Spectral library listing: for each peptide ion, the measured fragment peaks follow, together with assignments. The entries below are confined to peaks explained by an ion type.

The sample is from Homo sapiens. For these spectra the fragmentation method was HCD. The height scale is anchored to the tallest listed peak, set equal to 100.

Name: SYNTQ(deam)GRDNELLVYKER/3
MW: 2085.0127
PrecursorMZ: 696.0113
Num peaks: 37
175.119 14 y1
216.098 3 NT internal
223.108 100 a2
251.102 15 b2
278.113 3 YN internal
298.164 3 y4 2+
304.162 4 y2
347.697 8 y5 2+
365.147 3 b3
404.240 5 y6 2+
432.257 8 y3
460.781 3 y7 2+
575.226 4 b10-NH3 2+
578.293 3 y4-NH3
583.738 6 b10 2+
595.320 41 y4
612.649 4 y15 3+
640.286 2 b11 2+
690.342 4 prec-NH3 3+
694.388 46 y5
746.399 16 y12 2+
801.911 2 y13-H2O 2+
807.472 36 y6
810.920 17 y13 2+
852.439 3 y14-H2O 2+
861.444 30 y14 2+
909.459 8 y15-H2O 2+
909.954 23 y15-NH3 2+
918.466 83 y15 2+
920.558 10 y7
999.993 3 y16 2+
1049.609 3 y8
1149.438 3 b10-NH3
1163.647 5 y9
1166.468 22 b10
1279.550 14 b11
1392.634 6 b12
Probability correct: 99%